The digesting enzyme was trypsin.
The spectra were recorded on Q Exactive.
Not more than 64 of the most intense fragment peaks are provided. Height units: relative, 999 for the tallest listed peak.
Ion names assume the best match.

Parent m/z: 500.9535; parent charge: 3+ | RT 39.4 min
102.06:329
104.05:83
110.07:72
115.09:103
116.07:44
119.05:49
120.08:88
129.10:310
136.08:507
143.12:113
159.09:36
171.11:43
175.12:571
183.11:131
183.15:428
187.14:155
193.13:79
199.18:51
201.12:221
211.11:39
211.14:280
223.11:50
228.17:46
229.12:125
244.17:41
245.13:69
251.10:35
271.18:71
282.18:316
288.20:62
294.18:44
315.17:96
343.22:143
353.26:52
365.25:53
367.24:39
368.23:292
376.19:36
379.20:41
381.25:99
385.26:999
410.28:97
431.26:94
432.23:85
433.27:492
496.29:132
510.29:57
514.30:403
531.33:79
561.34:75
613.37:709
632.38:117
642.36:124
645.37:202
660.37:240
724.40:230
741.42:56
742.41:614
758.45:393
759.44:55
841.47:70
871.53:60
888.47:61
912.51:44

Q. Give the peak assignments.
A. [(175.12, "y1 +R"), (288.20, "y2 +L"), (385.26, "y3 +P"), (193.13, "y3++"), (514.30, "y4 +E"), (613.37, "y5 +V"), (742.41, "y6 +E"), (841.47, "y7 +V"), (912.51, "y8 +A"), (251.10, "b2 +YS"), (379.20, "b3 +K"), (660.37, "b6 +PIA"), (759.44, "b7 +V"), (271.18, "y2-NH3"), (367.24, "y3-H2O"), (368.23, "y3-NH3"), (496.29, "y4-H2O"), (724.40, "y6-H2O"), (642.36, "b6-H2O"), (223.11, "a2"), (632.38, "a6"), (143.12, "int(AV-CO)"), (171.11, "int(AV)"), (183.15, "int(PI-CO)"), (201.12, "int(VE-CO)"), (211.11, "int(VE-H2O)"), (211.14, "int(PI)"), (229.12, "int(VE)"), (282.18, "int(PIA)"), (381.25, "int(PIAV)"), (410.28, "int(KPIA)"), (510.29, "int(PIAVE)"), (102.06, "imm. E"), (136.08, "imm. Y")]

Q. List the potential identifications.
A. YSKPIAVEVEPLR
Reliability: high

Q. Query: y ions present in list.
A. y1, y2, y3, y4, y5, y6, y7 and y8.

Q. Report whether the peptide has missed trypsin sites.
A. Zero.